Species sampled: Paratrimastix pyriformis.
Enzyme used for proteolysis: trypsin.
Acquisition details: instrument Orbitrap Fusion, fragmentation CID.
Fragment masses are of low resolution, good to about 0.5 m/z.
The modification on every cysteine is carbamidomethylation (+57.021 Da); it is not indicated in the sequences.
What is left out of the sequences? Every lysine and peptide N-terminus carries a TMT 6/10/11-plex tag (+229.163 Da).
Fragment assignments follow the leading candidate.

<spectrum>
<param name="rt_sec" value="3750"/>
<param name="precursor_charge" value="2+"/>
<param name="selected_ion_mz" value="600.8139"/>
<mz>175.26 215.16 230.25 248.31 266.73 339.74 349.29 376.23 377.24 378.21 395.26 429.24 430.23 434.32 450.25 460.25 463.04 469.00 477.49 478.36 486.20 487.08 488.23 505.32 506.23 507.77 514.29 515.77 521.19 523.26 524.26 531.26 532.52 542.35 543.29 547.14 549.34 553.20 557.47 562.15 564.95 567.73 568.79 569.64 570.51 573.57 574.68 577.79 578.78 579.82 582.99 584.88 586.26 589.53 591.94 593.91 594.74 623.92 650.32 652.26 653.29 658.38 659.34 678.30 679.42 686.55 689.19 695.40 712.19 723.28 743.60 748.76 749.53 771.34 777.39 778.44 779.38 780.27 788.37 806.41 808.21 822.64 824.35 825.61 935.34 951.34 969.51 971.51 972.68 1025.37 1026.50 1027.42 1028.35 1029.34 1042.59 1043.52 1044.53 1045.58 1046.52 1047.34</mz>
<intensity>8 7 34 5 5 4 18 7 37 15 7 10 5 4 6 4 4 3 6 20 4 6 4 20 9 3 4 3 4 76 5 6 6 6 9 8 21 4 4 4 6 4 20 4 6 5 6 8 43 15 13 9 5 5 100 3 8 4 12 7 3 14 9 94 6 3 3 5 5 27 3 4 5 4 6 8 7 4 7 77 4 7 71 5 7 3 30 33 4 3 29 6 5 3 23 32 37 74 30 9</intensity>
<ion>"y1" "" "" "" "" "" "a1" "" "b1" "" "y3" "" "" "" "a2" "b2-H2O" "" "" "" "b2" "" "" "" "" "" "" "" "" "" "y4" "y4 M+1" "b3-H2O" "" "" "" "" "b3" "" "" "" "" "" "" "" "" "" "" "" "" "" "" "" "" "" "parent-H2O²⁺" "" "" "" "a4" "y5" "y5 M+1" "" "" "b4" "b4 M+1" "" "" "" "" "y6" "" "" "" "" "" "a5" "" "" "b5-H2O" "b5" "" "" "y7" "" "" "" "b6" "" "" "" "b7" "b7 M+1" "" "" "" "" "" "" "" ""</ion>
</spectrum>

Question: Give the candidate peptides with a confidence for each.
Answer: FTAEQYGR
Certainty: very strong

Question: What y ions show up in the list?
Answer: y1, y3, y4, y5, y6 and y7.

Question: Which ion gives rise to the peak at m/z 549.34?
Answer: m/z 549.34, ion b3, the first 3 residues (FTA), charge 1+.

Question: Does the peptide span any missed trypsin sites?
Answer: None.